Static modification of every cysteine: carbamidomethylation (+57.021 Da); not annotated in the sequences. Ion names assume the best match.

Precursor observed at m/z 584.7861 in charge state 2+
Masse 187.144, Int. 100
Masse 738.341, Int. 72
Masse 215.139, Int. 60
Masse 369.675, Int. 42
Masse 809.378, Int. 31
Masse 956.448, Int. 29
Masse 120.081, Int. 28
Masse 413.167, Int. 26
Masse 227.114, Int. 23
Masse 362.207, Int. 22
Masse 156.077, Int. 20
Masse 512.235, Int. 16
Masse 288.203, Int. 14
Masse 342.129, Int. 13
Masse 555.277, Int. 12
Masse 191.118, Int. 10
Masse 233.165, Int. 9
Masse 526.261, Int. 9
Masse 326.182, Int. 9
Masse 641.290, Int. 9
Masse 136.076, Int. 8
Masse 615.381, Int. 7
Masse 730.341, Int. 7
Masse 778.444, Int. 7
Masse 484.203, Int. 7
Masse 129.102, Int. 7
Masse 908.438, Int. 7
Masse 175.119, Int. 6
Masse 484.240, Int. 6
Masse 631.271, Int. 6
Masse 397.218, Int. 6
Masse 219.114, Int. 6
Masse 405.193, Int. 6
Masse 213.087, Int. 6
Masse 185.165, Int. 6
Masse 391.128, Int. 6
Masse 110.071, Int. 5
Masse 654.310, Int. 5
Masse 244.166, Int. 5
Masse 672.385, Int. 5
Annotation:
y1+ 175.12
y2+ 288.20
y5+ 615.38
y6+ 778.44
b3+ 391.13
Imm-Y 136.08
Sequence: M(ox)NEYLVDIR
Probability: 0.90
Modifications: oxidation on M1; Chemical formula: C50H81N13O17S; Calculated monoisotopic mass: 1167.5594 Da; Precursor error: -1.5 ppm; Explained intensity: 7%; Backbone bonds with an ion: 4 of 8; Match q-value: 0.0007; Precursor neutral mass: 1167.558 Da; Order taken from the database: M1-E3, L5-D7

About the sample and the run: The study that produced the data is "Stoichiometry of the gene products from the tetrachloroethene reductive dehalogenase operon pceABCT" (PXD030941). Digestion protease: trypsin. Acquisition was done on Orbitrap Exploris 480.